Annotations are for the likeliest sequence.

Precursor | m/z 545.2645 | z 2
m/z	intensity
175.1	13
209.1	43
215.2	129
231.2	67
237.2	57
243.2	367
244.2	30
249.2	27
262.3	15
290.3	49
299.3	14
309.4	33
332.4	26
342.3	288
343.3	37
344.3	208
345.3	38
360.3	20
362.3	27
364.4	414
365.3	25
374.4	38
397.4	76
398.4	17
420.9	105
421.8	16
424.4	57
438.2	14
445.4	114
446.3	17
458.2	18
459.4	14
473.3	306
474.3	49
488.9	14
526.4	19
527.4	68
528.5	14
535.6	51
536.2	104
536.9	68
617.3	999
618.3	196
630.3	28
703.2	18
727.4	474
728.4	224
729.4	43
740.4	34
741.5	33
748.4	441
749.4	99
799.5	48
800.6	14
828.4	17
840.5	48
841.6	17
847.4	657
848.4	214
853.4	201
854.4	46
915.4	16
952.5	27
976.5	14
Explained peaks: y5 (617.3) | y5 2+ (309.4) | y6 +M (748.4) | y7 +V (847.4) | y7 2+ (424.4) | b2 +LE (243.2) | b3 +V (342.3) | b4 +M (473.3) | b7 +PEE (828.4) | b8 +S (915.4) | a2 (215.2) | a4 (445.4) | precursor-H2O 2+ (536.2) | b4 13C (474.3) | y5 13C (618.3) | y6 13C (749.4) | y7 13C (848.4)
Shortlist:
- LEVMPEESR (prob. 0.99)
Elemental formula: C45H76N12O17S
Calculated mass: 1088.5172 Da
Precursor error: -2.5 ppm
Matched intensity: 58%
Cleavages seen: 5 of 8
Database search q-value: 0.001
Neutral mass: 1088.514 Da
Residues the ladder does not order: L1-E2, P5-E7

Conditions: Organisms in this study: Bathymodiolus thermophilus and Bathymodiolus azoricus. Sample conditions: material: gill tissue. Cleaved with trypsin. Expect fragment mass errors of up to 0.5 m/z.